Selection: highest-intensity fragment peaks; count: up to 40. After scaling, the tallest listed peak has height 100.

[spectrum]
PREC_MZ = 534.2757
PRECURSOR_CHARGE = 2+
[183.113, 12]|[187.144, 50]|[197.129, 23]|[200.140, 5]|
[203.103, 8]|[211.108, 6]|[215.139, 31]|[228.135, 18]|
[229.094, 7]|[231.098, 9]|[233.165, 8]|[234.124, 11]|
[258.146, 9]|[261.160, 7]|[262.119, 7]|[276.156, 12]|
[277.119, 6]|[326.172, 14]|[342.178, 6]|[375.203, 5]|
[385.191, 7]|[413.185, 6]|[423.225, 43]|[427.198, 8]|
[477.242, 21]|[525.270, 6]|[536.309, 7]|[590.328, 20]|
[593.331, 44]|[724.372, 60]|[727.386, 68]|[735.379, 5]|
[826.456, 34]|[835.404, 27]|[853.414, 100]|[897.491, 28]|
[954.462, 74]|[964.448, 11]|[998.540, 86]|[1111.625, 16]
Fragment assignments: 187.144 [a2], 197.129 [b2-H2O], 203.103 [internal TE-CO], 215.139 [b2], 231.098 [internal TE], 233.165 [internal IF-CO], 258.146 [y2-H2O], 261.160 [internal IF], 276.156 [y2], 277.119 [internal FE], 326.172 [b3-H2O], 423.225 [y3], 525.270 [prec-H2O++], 536.309 [y4], 593.331 [y5], 724.372 [y6], 835.404 [y7-H2O], 853.414 [y7], 954.462 [y8]
Peptide call: LTEMGIFEK
ID confidence: confident, 99%
Formula: C48H78N10O15S
Error: -0.0 ppm
Bonds covered: 7 of 8
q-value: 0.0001
Organism: Saccharomyces cerevisiae
Order not shown by the fragments: E8-K9

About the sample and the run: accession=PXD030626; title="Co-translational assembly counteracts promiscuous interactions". The sample comes from Saccharomyces cerevisiae. The sample: material: affinity pull-down eluate. Protein digestion was performed with trypsin. The instrument used was Orbitrap Fusion Lumos. The software merged each recognised isotope cluster into one peak at charge 1.